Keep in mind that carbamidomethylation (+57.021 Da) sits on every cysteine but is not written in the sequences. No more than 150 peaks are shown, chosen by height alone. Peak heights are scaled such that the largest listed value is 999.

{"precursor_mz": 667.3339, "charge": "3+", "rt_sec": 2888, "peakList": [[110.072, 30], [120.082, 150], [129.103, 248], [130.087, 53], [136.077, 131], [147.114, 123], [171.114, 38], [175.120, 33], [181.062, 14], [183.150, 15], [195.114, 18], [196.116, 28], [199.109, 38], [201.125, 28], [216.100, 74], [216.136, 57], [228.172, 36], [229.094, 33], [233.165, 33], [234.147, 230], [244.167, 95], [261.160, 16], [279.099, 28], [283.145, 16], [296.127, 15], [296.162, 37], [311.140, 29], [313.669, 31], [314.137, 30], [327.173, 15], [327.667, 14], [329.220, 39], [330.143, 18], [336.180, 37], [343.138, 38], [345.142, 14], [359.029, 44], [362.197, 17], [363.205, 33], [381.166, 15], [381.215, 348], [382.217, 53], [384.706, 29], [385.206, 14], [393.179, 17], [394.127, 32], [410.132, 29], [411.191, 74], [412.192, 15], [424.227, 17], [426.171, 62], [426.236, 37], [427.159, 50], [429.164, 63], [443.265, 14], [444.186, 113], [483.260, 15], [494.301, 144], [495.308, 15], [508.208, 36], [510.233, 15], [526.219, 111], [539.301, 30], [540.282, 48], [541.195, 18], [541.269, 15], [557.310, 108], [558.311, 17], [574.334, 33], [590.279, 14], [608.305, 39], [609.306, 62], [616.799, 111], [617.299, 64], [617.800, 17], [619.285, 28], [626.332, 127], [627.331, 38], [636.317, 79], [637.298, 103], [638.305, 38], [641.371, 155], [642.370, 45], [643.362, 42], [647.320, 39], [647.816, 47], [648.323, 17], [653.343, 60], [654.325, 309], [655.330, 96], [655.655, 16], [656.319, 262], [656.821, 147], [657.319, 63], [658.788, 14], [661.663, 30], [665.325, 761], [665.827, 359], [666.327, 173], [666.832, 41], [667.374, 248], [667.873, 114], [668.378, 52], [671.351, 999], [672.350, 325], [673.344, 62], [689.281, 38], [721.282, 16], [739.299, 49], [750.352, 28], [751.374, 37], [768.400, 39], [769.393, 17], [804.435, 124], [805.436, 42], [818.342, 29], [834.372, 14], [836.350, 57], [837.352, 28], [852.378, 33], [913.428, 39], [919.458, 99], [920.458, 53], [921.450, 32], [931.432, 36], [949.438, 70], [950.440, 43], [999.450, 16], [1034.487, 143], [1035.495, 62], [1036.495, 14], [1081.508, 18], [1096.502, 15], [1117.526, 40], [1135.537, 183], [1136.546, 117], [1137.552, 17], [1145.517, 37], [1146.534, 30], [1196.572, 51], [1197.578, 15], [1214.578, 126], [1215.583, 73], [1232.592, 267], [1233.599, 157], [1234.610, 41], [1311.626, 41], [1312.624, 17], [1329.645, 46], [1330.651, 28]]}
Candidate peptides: {"KVTNGGNPPTDDYFIFSK": "secure, 99%"}
Molecular formula: C91H134N22O29 | Protein: Chondroitin sulfate synthase 3 (CHSY3, Q70JA7)
Labelled peaks: b7+ at 671.351, y11++ at 665.325, y11++ M+1 at 665.827, y3+ at 381.215, b7+ M+1 at 672.350, b7-NH3+ at 654.325, y10+ at 1232.592, y11-H2O++ at 656.319, y1-H2O+ at 129.103, y2+ at 234.147, y9+ at 1135.537, y11++ M+2 at 666.327, y10+ M+1 at 1233.599, y5+ at 641.371, imm. F at 120.082, y11-H2O++ M+1 at 656.821, y4+ at 494.301, y8+ at 1034.487, imm. Y at 136.077, y10-H2O+ at 1214.578, y6+ at 804.435, y1+ at 147.114, y9+ M+1 at 1136.546, internal PPTDD at 526.219, y10++ at 616.799, b6+ at 557.310, y7+ at 919.458, b7-NH3+ M+1 at 655.330, internal TN at 216.100, internal PPTD at 411.191, y10-H2O+ M+1 at 1215.583, y10++ M+1 at 617.299, y11-H2O++ M+2 at 657.319, internal PTDD at 429.164, y8+ M+1 at 1035.495, internal DYF at 426.171, b7-H2O+ at 653.343, y2-H2O+ at 216.136, y1-NH3+ at 130.087, y3+ M+1 at 382.217, y7+ M+1 at 920.458, b12+ at 1196.572, internal PTDDYF at 739.299, b6-NH3+ at 540.282, y11+ at 1329.645, y5+ M+1 at 642.370, y6+ M+1 at 805.436, y11-H2O+ at 1311.626, y11++ M+3 at 666.832, y10+ M+2 at 1234.610, y9-H2O+ at 1117.526, b8+ at 768.400, b3+ at 329.220, internal PPTDDY at 689.281, internal NGGN at 343.138, internal PT-CO at 171.114, internal PT at 199.109, internal PPT at 296.162, b4-NH3+ at 426.236, b7++ at 336.180, b8-NH3+ at 751.374, b2+ at 228.172, y3-H2O+ at 363.205, internal FI-CO at 233.165, internal NGG at 229.094, internal DDY at 394.127, internal PTD at 314.137, parent-NH3+++ at 661.663, b6-H2O+ at 539.301, b8++ at 384.706, internal YF at 311.140, internal VT at 201.125, internal DY at 279.099, y11+ M+1 at 1330.651, internal TNGG at 330.143, internal DDYF at 541.195, internal PP at 195.114, b9-H2O++ at 424.227, b6+ M+1 at 558.311, y9+ M+2 at 1137.552, y11-H2O+ M+1 at 1312.624, y10++ M+2 at 617.800, internal FI at 261.160, internal YF-CO at 283.145, b7-H2O++ at 327.173, b5-NH3+ at 483.260, y4+ M+1 at 495.308, b12+ M+1 at 1197.578, b11++ at 541.269, internal PPTD M+1 at 412.192, internal PTD-H2O at 296.127, y8+ M+2 at 1036.495, b7-NH3++ at 327.667, b8++ M+1 at 385.206, b4+ at 443.265

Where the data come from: This sample is of Homo sapiens origin. Fragmentation = HCD.